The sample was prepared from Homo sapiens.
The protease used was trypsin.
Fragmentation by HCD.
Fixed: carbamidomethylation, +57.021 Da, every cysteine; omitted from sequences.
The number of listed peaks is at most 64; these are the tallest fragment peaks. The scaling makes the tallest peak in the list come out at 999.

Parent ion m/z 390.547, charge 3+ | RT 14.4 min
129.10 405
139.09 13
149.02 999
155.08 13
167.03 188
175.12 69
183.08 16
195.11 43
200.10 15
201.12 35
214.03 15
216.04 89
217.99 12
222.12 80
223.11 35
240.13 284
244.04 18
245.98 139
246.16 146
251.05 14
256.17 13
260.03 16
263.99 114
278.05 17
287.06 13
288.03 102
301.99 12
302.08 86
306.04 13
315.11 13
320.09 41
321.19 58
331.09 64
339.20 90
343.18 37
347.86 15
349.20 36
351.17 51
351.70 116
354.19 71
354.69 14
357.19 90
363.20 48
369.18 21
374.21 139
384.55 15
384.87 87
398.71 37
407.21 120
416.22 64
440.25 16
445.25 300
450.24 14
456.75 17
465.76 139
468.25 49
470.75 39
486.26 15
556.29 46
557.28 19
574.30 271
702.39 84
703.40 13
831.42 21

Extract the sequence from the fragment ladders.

Taking the precursor at m/z 390.547 with its charge of 3+, we get a neutral mass of 1168.619 Da.

The y-ion series, read from the C-terminus, with a start of 19.018 (water plus a proton):
y1 175.12: +156.10 = R
y2 246.16: +71.04 = A
y3 374.21: +128.05 = Q
y4 445.25: +71.04 = A
y5 574.30: +129.05 = E
y6 702.39: +128.09 = K
y7 831.42: +129.03 = E
Remaining mass between the last y ion and MH+: 338.21 = residues left unassigned

From the N-terminus, the b series, with one proton (1.007) as its origin:
b 240.13: +239.12 = residues left unassigned
b 339.20: +99.07 = V
b 468.25: +129.05 = E

These steps get as far as <gap 239.12>VEKEAQAR, leaving the gaps open.

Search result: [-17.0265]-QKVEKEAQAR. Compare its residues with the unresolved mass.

Gap 239.12 -> [-17.0265]-QK (239.127)
Its calculated mass is 1168.620 Da, and the precursor gives 1168.619.

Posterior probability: 0.99
Assignments:
| m/z | ion |
|---|---|
| 175.12 | y1 |
| 246.16 | y2 |
| 374.21 | y3 |
| 445.25 | y4 |
| 574.30 | y5 |
| 702.39 | y6 |
| 351.70 | y6++ |
| 831.42 | y7 |
| 416.22 | y7++ |
| 465.76 | y8++ |
| 240.13 | b2 |
| 339.20 | b3 |
| 468.25 | b4 |
| 363.20 | b6++ |
| 398.71 | b7++ |
| 357.19 | y3-NH3 |
| 556.29 | y5-H2O |
| 343.18 | y6-NH3++ |
| 407.21 | y7-H2O++ |
| 456.75 | y8-H2O++ |
| 222.12 | b2-H2O |
| 223.11 | b2-NH3 |
| 321.19 | b3-H2O |
| 450.24 | b4-H2O |
| 354.19 | b6-H2O++ |
| 354.69 | b6-NH3++ |
| 440.25 | a4 |
| 384.55 | parent-H2O+++ |
| 384.87 | parent-NH3+++ |
| 200.10 | internal AQ |
| 486.26 | internal VEKE |